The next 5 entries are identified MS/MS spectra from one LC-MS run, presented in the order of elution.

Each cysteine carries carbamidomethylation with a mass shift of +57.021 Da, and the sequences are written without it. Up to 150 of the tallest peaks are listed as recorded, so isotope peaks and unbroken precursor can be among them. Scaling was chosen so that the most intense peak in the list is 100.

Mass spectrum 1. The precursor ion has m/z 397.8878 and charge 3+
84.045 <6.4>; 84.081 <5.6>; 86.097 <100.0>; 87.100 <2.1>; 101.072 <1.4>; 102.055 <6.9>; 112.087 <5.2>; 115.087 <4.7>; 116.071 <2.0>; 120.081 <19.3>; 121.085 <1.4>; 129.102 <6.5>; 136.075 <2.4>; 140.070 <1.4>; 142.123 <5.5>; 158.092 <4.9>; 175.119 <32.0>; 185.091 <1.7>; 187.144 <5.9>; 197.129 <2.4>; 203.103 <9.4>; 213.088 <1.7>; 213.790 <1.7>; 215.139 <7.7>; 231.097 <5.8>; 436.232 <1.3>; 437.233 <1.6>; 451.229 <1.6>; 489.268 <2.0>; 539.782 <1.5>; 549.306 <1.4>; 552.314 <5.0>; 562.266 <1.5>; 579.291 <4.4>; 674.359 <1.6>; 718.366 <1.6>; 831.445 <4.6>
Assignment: ITELRQFER (0.99)
Modifications: none
Chemical formula: C52H86N16O16
Ions assigned:
84.045	imm. E-H2O
86.097	imm. L/I
87.100	imm. L/I isotope
101.072	imm. Q
102.055	imm. E
112.087	imm. R-NH3
120.081	imm. F
121.085	imm. F isotope
158.092	y1-NH3
175.119	y1
187.144	a2
197.129	b2-H2O
203.103	int(TE-CO)
213.088	int(TE-H2O)
215.139	b2
231.097	int(TE)
436.232	b7-NH3 2+
451.229	y3
489.268	y7 2+
539.782	y8 2+
562.266	y4-NH3
579.291	y4
718.366	y5-NH3
831.445	y6-NH3

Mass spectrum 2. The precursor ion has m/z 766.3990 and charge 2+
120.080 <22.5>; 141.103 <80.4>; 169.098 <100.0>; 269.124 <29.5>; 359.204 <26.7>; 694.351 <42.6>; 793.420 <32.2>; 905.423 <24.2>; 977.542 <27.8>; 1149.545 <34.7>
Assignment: APASNNALVAYTPSR (0.90)
Modifications: none
Chemical formula: C66H106N20O22
Ions assigned:
141.103	a2
169.098	b2
359.204	y3
694.351	y6
793.420	y7
977.542	y9

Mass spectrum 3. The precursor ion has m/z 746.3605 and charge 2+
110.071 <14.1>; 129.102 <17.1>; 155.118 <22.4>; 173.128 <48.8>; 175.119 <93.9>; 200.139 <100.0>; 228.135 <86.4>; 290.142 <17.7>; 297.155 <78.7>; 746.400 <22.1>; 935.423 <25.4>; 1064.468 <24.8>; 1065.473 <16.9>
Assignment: NLSIEEQASMVDR (0.90)
Modifications: none
Chemical formula: C60H102N18O24S
Ions assigned:
175.119	y1
200.139	a2
228.135	b2
290.142	y2
297.155	b3-H2O
935.423	y8
1064.468	y9
1065.473	y9 isotope

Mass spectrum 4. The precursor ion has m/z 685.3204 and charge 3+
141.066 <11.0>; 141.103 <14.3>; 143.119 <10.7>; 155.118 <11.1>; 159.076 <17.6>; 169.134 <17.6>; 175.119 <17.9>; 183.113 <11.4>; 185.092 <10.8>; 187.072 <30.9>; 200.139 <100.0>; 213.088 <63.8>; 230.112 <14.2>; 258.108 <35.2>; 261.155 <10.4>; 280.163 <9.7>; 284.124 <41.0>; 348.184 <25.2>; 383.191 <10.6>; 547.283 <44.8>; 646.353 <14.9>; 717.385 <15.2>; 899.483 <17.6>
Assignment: ADAMSADSPVTQYAVAQSGGK (0.90)
Modifications: none
Chemical formula: C85H136N24O33S
Ions assigned:
159.076	a2
187.072	b2
230.112	a3
258.108	b3
261.155	y3
348.184	y4
547.283	y6
646.353	y7
717.385	y8

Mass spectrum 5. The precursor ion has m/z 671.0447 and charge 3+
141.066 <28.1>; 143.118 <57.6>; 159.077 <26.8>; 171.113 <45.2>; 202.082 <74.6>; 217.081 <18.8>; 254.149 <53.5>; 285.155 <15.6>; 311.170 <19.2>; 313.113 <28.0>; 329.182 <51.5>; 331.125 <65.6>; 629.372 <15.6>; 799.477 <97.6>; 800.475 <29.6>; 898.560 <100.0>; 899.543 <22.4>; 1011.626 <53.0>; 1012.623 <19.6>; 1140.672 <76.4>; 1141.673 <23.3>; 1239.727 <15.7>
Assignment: GTLGINSEVEIVGLRPTQK (0.90)
Modifications: none
Chemical formula: C87H151N25O29
Ions assigned:
141.066	b2-H2O
143.118	int(LG-CO)
159.077	b2
171.113	int(LG)
202.082	int(NS)
217.081	int(SE)
254.149	b3-H2O
285.155	int(GIN)
311.170	b4-H2O
313.113	int(NSE-H2O)
329.182	b4
331.125	int(NSE)
629.372	y5
799.477	y7
800.475	y7 isotope
1011.626	y9
1012.623	y9 isotope
1140.672	y10
1141.673	y10 isotope
1239.727	y11

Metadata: This one is from Microbacterium sp. LEw-1055. Recorded for this sample: strain: Viu22. Proteins were proteolysed with trypsin. Mass spectrometer: Q Exactive HF.